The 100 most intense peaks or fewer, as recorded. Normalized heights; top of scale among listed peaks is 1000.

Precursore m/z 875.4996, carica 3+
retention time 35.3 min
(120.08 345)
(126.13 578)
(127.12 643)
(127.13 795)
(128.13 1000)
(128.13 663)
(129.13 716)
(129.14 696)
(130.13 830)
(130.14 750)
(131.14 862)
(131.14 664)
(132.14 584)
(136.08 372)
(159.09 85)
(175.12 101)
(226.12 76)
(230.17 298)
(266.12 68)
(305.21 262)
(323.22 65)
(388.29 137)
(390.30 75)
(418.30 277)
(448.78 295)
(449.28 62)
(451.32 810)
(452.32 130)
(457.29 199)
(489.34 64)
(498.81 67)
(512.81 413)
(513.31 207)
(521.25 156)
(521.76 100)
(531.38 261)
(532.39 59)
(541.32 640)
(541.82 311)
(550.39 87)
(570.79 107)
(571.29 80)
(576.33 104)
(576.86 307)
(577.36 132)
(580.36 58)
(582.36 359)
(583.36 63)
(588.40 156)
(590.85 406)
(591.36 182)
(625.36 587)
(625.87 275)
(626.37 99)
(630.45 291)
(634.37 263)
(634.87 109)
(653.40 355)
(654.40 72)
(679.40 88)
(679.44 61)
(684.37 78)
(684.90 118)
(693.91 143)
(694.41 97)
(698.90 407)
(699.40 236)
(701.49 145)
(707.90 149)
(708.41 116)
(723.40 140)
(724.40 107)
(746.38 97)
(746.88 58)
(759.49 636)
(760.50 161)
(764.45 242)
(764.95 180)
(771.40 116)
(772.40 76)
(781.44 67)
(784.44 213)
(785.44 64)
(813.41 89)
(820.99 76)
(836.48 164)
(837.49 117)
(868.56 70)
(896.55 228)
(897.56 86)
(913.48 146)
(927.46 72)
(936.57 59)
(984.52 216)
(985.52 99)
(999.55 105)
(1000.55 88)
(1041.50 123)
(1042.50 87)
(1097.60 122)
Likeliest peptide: [TMTpro]-LLVEHQGVSFLLAEMAMK[TMTpro]
Probability: 0.99
Modified residues: a TMTpro tag on the N-terminus and a TMTpro tag on K18 | Calculated monoisotopic mass: 2623.4727 Da | Precursor mass error: +1.6 ppm | Explained intensity: 79% | Cleavages seen: 17 of 17 | Source protein: Medium-chain specific acyl-CoA dehydrogenase, mitochondrial (Acadm, P45952) | Protein positions: 312-329
Labelled peaks:
Imm-F: 120.08
tag reporter: 126.13
tag reporter: 127.12
tag reporter: 127.13
tag reporter: 128.13
tag reporter: 128.13
tag reporter: 129.13
tag reporter: 129.14
tag reporter: 130.13
tag reporter: 130.14
tag reporter: 131.14
tag reporter: 131.14
tag reporter: 132.14
int(HQ): 266.12
tag ion: 305.21
a1: 390.30
b1: 418.30
b5(2+): 448.78
b5(2+) M+1: 449.28
y1: 451.32
y1 M+1: 452.32
b6(2+): 512.81
b6(2+) M+1: 513.31
b2: 531.38
b2 M+1: 532.39
b7(2+): 541.32
b7(2+) M+1: 541.82
y2: 582.36
y2 M+1: 583.36
b8(2+): 590.85
b8(2+) M+1: 591.36
b9-H2O(2+): 625.36
b9-H2O(2+) M+1: 625.87
b9-H2O(2+) M+2: 626.37
b3: 630.45
b9(2+): 634.37
b9(2+) M+1: 634.87
y3: 653.40
y3 M+1: 654.40
b10-H2O(2+): 698.90
b10-H2O(2+) M+1: 699.40
b10(2+): 707.90
b10(2+) M+1: 708.41
b4: 759.49
b4 M+1: 760.50
b11(2+): 764.45
b11(2+) M+1: 764.95
y4: 784.44
y4 M+1: 785.44
b12(2+): 820.99
a5: 868.56
b5: 896.55
b5 M+1: 897.56
y5: 913.48
y6: 984.52
y6 M+1: 985.52
y7: 1097.60

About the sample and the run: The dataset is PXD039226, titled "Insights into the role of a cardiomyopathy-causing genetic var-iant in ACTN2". Sample from Mus musculus. Conditions of this sample: strain: C57BL/6J; material: embryonic heart ventricle; time: embryonic day 15.5; multiplexed genotypes: wild type and homozygous Actn2 p.Met228Thr (6 each). Protein digestion was performed with trypsin. Acquired on Q Exactive HF.